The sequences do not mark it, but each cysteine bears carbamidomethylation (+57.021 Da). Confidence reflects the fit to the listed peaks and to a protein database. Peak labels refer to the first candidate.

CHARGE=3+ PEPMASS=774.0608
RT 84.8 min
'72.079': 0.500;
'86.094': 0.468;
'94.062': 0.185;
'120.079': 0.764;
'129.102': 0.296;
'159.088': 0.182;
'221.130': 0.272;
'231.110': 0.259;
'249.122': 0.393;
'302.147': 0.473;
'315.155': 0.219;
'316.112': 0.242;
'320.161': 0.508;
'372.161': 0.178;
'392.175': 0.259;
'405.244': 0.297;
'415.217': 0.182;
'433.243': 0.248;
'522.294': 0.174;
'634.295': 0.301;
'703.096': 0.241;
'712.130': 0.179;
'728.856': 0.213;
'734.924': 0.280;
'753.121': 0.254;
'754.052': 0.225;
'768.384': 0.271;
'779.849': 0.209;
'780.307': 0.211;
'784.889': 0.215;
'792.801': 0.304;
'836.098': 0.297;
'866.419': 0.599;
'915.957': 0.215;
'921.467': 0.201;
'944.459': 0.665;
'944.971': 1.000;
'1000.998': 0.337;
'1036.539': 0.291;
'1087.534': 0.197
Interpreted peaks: [(72.079, "immonium V"), (86.094, "immonium L/I"), (120.079, "immonium F"), (129.102, "y1-H2O"), (221.130, "a2"), (231.110, "b2-H2O"), (249.122, "b2"), (302.147, "b3-H2O"), (320.161, "b3"), (433.243, "b4"), (768.384, "p-NH3+++"), (784.889, "y13++"), (866.419, "y14++"), (915.957, "y15++"), (921.467, "b17-H2O++"), (944.459, "y16++"), (1000.998, "y17++"), (1036.539, "y18++"), (1087.534, "b19++")]
Top hit: FTAIGVYLDSEAVNHLEQWK
Est. probability: 90%
Mods: none
Molecular formula: C107H158N26O32
Calculated monoisotopic mass: 2319.1535 Da
Bonds covered: 7 of 19
From protein: Chalcone-flavonone isomerase family protein (CHI3, A0A0M4KLL4)
Location: 42-61
Observed mass: 2319.161 Da

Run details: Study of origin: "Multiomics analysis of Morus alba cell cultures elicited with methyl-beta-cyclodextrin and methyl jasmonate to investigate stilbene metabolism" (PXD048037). The sample under study is from Morus alba. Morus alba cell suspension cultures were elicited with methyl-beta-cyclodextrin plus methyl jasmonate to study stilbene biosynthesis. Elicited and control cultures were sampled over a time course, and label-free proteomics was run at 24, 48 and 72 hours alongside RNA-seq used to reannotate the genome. Sample details: material: suspension culture cells; extract: total protein, phenol extraction, tryptic digest. The sample was digested using trypsin. MS instrument: 6550 iFunnel Q-TOF LC/MS | fragmentation: CID.